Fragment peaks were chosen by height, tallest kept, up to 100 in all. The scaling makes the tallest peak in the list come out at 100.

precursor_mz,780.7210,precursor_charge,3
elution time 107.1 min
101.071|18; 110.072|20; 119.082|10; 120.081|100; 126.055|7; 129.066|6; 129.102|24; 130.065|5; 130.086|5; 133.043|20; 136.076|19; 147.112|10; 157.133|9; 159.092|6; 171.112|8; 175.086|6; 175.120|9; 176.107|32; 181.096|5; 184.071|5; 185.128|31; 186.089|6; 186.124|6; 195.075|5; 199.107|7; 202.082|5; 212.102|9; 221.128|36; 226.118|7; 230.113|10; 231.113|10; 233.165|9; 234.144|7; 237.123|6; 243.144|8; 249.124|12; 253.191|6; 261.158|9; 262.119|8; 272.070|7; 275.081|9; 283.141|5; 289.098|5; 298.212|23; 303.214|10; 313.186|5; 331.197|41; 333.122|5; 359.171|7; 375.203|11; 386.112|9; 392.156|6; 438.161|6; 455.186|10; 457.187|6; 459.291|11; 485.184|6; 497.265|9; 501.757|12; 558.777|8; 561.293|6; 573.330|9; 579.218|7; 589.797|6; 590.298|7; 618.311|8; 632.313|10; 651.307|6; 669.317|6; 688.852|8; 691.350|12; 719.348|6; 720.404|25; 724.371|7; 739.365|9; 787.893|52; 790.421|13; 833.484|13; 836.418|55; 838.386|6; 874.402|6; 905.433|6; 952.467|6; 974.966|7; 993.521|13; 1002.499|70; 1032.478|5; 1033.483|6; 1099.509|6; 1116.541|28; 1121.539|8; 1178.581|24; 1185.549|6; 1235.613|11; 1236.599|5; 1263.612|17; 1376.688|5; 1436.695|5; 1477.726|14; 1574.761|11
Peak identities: 120.081 imm F; 836.418 y13++; 787.893 y12++; 1178.581 y8; 133.043 imm C(cam); 1477.726 y11; 1574.761 b15; 455.186 b5; 175.120 y1; 739.365 y11++; 590.298 y8++ 13C; 952.467 y6; 159.092 imm W; 669.317 b7; 438.161 b5-NH3; 651.307 b7-H2O; 589.797 y8++; 283.141 internal PNA
Best hit: DGPNALTPPPTTPEWVK(cam)FC(cam)R
Reliability: very low
Next best: DGPNALTPPPTTPE(cam)WVKFC(cam)R (very low)

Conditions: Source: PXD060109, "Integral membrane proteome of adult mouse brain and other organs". The sample comes from Mus musculus. The sample: genotype: wild type; material: forebrain; extract: integral membrane fraction (carbonate-extracted); time: adult. The protein sample was treated with trypsin for digestion.